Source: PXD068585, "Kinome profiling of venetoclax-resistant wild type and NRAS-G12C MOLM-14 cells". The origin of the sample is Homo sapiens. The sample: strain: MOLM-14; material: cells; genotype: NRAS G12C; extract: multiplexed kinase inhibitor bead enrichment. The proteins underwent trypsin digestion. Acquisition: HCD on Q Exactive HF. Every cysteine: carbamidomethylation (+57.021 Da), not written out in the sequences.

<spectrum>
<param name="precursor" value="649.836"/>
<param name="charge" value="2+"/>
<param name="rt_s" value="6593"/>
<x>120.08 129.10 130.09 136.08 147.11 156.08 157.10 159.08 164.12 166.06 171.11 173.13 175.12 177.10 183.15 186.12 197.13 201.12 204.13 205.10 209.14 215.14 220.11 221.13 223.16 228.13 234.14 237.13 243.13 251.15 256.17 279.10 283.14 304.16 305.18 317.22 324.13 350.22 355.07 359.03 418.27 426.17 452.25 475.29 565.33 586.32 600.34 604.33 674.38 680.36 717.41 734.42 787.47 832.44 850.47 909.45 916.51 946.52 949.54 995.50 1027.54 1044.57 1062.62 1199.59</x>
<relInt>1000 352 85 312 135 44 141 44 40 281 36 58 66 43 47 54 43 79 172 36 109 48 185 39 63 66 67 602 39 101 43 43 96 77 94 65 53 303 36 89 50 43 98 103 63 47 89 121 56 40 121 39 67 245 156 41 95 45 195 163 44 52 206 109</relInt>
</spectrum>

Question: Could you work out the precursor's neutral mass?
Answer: 1297.657 Da, found by subtracting 1.00728 from the m/z and multiplying the difference by 2.

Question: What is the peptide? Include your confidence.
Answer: VGFYDIEGTLGK - 0.99

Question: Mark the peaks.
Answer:
147.11  y1
204.13  y2
317.22  y3
418.27  y4
475.29  y5
604.33  y6
717.41  y7
832.44  y8
995.50  y9
1199.59  y11
157.10  b2
304.16  b3
130.09  y1-NH3
186.12  y2-H2O
586.32  y6-H2O
129.10  a2
159.08  GT internal
171.11  LG internal
177.10  GF-CO internal
197.13  TL-H2O internal
205.10  GF internal
215.14  TL internal
243.13  IE internal
279.10  YD internal
426.17  FYD internal
120.08  immonium F
136.08  immonium Y
Likely also present: VHLVGIDIFTGK, 2+, precursor 649.88. Ions: b2 237.13, y3 305.18, b3 350.22, y4 452.25, y5 565.33, y6 680.36, b7 734.42, y8 850.47, y9 949.54, y10 1062.62